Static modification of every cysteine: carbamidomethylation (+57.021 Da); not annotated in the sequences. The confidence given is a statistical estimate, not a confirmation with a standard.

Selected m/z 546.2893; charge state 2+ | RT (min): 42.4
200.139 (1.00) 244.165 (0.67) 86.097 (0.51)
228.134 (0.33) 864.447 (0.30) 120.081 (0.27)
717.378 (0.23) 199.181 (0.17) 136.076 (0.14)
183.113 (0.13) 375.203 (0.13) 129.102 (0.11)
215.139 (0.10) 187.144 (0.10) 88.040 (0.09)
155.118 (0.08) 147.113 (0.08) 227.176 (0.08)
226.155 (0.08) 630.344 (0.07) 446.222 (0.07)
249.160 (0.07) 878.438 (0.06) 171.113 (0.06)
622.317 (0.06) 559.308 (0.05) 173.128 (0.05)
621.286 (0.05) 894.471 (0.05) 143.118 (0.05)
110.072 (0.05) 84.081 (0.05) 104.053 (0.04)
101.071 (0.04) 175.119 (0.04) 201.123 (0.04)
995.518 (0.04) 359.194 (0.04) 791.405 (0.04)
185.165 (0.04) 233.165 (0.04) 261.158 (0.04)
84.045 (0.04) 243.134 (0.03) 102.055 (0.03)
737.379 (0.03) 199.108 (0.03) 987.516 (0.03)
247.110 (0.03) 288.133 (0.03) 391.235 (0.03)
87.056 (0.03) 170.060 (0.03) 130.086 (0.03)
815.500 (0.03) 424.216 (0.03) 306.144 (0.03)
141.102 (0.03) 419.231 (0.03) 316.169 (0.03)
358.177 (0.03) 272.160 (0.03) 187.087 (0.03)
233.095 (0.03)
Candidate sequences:
1. NLFSAISDPK (very high, 99%)
Molecular formula: C49H78N12O16 | Precursor mass error: -1.7 ppm | Bonds covered: 8 of 9
Fragment ions: immonium K-NH3 84.081; immonium L/I 86.097; a1 87.056; immonium D 88.040; immonium F 120.081; y1-H2O 129.102; y1-NH3 130.086; y1 147.113; internal-IS-CO 173.128; internal-IS-H2O 183.113; a2 200.139; internal-IS 201.123; y2-H2O 226.155; b2 228.134; internal-LF-CO 233.165; y2 244.165; internal-LF 261.158; internal-SAI 272.160; internal-FSA-H2O 288.133; internal-FSA 306.144; b3-NH3 358.177; y3 359.194; b3 375.203; internal-LFSA 419.231; y8-NH3 2+ 424.216; y4 446.222; y5 559.308; y6 630.344; y7 717.378; y8 864.447

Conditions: Organism(s): Psylliodes chrysocephalus. Conditions of this sample: material: whole body, adult females (pool of 4). The peptides come from proteins digested with trypsin. How were the spectra acquired? On Q Exactive, using HCD.